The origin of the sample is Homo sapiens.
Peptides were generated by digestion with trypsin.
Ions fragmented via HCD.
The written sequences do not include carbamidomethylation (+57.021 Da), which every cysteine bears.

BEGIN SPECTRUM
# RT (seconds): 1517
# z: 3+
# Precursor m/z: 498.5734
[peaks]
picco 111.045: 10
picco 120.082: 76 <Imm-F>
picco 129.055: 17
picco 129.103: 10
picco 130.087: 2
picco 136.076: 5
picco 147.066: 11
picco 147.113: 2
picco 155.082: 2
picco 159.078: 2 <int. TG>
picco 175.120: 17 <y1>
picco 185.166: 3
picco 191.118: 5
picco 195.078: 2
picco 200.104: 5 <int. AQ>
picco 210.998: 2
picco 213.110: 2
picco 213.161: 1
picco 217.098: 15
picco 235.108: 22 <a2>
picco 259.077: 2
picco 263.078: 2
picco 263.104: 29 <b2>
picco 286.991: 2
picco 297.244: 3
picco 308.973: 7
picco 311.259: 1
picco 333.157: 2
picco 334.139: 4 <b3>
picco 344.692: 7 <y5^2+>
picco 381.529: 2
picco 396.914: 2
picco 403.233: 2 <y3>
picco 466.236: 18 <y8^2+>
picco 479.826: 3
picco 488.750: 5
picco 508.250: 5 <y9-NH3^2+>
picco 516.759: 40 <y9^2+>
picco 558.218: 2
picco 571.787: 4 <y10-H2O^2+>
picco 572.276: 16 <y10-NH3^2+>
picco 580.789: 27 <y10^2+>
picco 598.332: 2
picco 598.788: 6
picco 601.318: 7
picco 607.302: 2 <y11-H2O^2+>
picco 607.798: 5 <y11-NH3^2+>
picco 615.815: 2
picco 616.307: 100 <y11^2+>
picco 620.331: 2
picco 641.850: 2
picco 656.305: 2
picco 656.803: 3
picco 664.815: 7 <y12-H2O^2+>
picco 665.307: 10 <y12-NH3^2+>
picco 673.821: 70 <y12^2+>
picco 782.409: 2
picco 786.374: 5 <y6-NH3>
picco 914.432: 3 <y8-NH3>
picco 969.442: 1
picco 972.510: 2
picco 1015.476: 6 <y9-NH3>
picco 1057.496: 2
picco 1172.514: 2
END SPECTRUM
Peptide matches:
- FDAQTGADREVQ[+0.9840]R [secure, 99%]
Modifications: deamidation on Q12
Chemical formula: C61H96N20O24
Theoretical neutral mass: 1492.6906 Da
Share of listed intensity explained: 76%
Bonds covered: 8 of 12
Organism: Homo sapiens
Precursor neutral mass: 1492.698 Da
Order not shown by the fragments: G6-D8, R9-E10, V11-Q12